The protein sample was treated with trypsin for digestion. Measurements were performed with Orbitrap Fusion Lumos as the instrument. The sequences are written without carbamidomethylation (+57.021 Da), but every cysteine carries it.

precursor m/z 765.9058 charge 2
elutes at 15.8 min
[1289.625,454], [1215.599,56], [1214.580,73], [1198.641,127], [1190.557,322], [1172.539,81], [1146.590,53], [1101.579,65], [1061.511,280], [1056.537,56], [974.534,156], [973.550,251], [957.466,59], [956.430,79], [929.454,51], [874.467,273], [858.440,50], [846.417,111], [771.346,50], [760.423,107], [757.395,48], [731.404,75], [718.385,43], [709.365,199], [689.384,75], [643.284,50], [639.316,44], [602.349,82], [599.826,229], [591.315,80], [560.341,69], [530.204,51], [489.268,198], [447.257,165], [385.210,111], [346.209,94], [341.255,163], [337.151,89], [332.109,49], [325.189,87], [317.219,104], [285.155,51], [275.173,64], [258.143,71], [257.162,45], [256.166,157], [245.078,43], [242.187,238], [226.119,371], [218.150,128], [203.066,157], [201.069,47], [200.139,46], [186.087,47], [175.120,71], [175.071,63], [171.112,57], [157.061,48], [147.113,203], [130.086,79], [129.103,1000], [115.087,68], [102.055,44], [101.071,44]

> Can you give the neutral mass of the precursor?
(m/z − 1.00728) × 2 = 1529.797 Da.

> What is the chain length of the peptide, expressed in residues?
Length: 14 residues.

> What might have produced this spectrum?
IKVESQDEIGDVAK - very high

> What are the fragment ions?
129.103 y(1)-H2O, 1289.625 y(12), 1190.557 y(11), 1061.511 y(10), 242.187 b(2), 147.113 y(1), 709.365 y(13)^2, 489.268 y(5), 341.255 b(3), 218.150 y(2), 385.210 internal-IGDV, 846.417 y(8), 317.219 y(3), 602.349 y(6), 1172.539 y(11)-H2O, 130.086 y(1)-NH3, 929.454 b(8), 757.395 precursor-NH3^2, 200.139 y(2)-H2O, 101.071 imm Q, 102.055 imm E
Another precursor seems to contribute: NHDYLQGQIGNPTGEDAPNKK (3+), giving 530.204 b(4), 643.284 b(5), 771.346 b(6), 956.430 b(8), 1056.537 y(10)